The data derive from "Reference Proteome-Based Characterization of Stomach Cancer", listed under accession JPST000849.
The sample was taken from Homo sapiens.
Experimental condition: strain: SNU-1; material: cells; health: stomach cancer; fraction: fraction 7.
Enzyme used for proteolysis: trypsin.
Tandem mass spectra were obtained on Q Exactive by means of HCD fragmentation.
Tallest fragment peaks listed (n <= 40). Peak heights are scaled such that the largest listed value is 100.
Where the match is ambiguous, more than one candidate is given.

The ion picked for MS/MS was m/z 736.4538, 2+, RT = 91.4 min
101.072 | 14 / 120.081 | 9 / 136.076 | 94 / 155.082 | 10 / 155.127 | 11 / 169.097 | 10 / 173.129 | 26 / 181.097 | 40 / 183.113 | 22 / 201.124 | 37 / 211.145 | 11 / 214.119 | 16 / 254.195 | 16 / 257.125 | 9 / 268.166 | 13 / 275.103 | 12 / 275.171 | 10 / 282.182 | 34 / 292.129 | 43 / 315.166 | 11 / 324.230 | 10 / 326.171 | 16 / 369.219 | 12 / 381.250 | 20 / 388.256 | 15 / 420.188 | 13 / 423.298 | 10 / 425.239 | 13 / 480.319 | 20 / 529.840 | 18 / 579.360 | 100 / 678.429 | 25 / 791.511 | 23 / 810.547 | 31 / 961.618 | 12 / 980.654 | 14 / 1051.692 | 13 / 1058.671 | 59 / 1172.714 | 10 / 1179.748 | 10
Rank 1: VTVNPGLLVPLDVK(+8), confident
Mods: a heavy SILAC label on K14
Elemental formula: C62[13C]6H118N14[15N]2O19
Error: +2.0 ppm
Share of listed intensity explained: 61%
Bond coverage: 10 of 13
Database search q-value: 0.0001
Protein match: Keratin, type II cytoskeletal 80 (KRT80, Q6KB66)
Precursor neutral mass: 1470.893 Da
Order not fixed by the main ion series: V1-T2, G6-L7, P10-L11
Peak labels:
101.072 | 14 = unassigned / 120.081 | 9 = unassigned / 136.076 | 94 = unassigned / 155.082 | 10 = internal PG / 155.127 | 11 = y1 / 169.097 | 10 = unassigned / 173.129 | 26 = a2 / 181.097 | 40 = unassigned / 183.113 | 22 = b2-18 / 201.124 | 37 = b2 / 211.145 | 11 = internal PL / 214.119 | 16 = internal VN / 254.195 | 16 = y2 / 257.125 | 9 = unassigned / 268.166 | 13 = internal PGL / 275.103 | 12 = unassigned / 275.171 | 10 = unassigned / 282.182 | 34 = b3-18 / 292.129 | 43 = unassigned / 315.166 | 11 = internal TVN / 324.230 | 10 = unassigned / 326.171 | 16 = internal PLD / 369.219 | 12 = y3 / 381.250 | 20 = internal PGLL / 388.256 | 15 = unassigned / 420.188 | 13 = unassigned / 423.298 | 10 = internal LLVP / 425.239 | 13 = internal VPLD / 480.319 | 20 = internal PGLLV / 529.840 | 18 = y10(2+) / 579.360 | 100 = y5 / 678.429 | 25 = y6 / 791.511 | 23 = y7 / 810.547 | 31 = unassigned / 961.618 | 12 = y9 / 980.654 | 14 = unassigned / 1051.692 | 13 = unassigned / 1058.671 | 59 = y10 / 1172.714 | 10 = y11 / 1179.748 | 10 = unassigned